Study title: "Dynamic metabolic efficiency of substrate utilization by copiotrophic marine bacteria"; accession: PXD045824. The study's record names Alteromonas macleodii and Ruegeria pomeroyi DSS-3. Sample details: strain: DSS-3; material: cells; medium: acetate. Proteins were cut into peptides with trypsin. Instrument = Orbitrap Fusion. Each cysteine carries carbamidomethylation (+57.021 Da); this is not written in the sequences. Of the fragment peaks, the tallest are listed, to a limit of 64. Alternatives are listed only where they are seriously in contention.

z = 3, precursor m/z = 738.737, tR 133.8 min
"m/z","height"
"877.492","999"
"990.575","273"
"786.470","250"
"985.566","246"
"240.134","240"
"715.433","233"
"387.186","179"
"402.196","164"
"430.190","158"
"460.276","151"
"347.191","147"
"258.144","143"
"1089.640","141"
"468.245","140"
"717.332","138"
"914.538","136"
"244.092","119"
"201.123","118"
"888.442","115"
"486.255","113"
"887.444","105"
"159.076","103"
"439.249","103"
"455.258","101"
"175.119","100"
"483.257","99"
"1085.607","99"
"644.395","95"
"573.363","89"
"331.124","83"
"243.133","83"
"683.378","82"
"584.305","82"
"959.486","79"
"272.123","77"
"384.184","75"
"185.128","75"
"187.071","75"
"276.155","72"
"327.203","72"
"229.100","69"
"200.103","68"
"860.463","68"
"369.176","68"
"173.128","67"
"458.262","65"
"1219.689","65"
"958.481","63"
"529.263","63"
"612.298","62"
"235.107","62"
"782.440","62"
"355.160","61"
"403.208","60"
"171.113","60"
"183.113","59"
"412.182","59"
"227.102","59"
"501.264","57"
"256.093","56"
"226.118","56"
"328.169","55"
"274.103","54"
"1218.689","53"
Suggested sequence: ASDGVVTVSAAATVAQAAAILAEK (0.99)
Mods: none
Theoretical neutral mass: 2213.1903 Da
Matched intensity: 37%
Bond coverage: 15 of 23
From protein: CBS domain protein (SPO2201, Q5LRC8)
Organism: Ruegeria pomeroyi
Measured neutral mass: 2213.189 Da
Fragment ions:
mz,ion
786.470,y8
985.566,y10
715.433,y7
402.196,a5
430.190,b5
460.276,y4
347.191,y3
258.144,y2-H2O
888.442,b10 13C
887.444,b10
159.076,b2
644.395,y6
573.363,y5
331.124,b4
272.123,internal-DGV
276.155,y2
327.203,internal-AAAI
958.481,b11
529.263,b6
612.298,b7-H2O
412.182,b5-H2O
501.264,a6
256.093,b3-H2O
274.103,b3
Another precursor seems to contribute: DAGLGVAVLRPEQALAPMVVAGLGQEMPR (4+, m/z 737.15): y1 175.119, b2 187.071, b3 244.092, y3 403.208, b7 584.305, y6 717.332